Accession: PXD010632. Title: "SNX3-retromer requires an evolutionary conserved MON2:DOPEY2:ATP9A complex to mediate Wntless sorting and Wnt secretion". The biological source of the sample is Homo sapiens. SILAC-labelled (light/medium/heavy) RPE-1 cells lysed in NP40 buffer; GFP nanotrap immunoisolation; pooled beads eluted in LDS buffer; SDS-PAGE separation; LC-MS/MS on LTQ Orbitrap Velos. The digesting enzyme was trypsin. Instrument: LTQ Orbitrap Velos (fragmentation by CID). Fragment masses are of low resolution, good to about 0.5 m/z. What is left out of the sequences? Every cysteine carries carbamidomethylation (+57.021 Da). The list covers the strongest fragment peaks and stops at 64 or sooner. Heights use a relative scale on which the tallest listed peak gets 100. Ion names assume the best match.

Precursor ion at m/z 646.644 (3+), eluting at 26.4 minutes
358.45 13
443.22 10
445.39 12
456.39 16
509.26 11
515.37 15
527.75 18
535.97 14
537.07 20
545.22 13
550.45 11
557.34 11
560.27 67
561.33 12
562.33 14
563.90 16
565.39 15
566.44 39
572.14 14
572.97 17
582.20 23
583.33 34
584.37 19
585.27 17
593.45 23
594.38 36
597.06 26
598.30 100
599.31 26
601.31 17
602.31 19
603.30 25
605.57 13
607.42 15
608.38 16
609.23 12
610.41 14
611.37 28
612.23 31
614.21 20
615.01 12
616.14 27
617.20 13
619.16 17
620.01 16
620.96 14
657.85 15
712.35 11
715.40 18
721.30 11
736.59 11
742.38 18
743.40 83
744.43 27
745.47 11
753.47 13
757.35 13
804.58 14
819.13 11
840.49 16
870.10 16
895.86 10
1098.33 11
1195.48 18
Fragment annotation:
456.39	y4
509.26	y5-H2O
515.37	b4
535.97	b9^2+
593.45	b10^2+
598.30	y11^2+
657.85	b11^2+
712.35	y13^2+
743.40	b6
744.43	b6 isotope
753.47	y7
819.13	b15^2+
840.49	b7
1098.33	y10
1195.48	y11
Suggested sequence: K[+8.0142]R[+10.0083]PDEVPDDDEPAGPM[+15.9949]K[+8.0142]
Certainty: 0.99
Modified residues: a heavy SILAC label on K1, a heavy SILAC label on R2, oxidation on M16 and a heavy SILAC label on K17
Chemical formula: C61[13C]18H126N14[15N]8O31S
Theoretical neutral mass: 1936.9047 Da
Backbone bonds with an ion: 8 of 16
Organism: Homo sapiens
Precursor neutral mass: 1936.910 Da